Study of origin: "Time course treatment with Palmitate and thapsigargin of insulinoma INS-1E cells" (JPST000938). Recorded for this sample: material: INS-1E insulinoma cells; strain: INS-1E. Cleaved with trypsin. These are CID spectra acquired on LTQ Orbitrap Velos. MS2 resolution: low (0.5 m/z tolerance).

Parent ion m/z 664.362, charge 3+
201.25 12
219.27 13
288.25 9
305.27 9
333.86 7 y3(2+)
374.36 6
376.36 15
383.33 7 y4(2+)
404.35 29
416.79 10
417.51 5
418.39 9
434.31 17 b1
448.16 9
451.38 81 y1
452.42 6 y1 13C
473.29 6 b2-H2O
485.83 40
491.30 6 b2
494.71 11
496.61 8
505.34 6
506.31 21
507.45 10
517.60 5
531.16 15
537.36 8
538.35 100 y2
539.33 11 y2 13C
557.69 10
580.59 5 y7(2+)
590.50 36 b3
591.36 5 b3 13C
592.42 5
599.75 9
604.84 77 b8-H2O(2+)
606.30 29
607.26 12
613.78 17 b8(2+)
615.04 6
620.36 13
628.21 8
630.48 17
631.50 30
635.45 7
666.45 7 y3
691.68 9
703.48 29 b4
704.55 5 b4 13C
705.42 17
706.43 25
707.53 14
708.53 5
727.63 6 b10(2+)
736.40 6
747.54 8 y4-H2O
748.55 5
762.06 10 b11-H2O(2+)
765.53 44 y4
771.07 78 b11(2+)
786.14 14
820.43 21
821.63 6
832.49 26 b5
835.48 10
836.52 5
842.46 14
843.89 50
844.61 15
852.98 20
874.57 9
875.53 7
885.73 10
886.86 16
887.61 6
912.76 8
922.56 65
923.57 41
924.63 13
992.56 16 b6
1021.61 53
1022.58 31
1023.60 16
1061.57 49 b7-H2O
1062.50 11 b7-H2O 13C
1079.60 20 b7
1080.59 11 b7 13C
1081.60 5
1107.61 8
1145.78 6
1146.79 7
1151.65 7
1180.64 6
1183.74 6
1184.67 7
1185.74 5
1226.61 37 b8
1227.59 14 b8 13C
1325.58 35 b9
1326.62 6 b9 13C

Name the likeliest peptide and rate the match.
(itraq8)-EGVIEC(cam)SFVQSK(itraq8) (firm)

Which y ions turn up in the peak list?
y1, y2, y3, y4 and y7.

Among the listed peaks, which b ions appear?
b1, b2, b3, b4, b5, b6, b7, b8, b9, b10 and b11.

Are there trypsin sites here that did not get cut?
No missed sites.

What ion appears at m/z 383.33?
m/z 383.33 represents y4(2+), namely the last 4 residues (VQSK), charge 2+.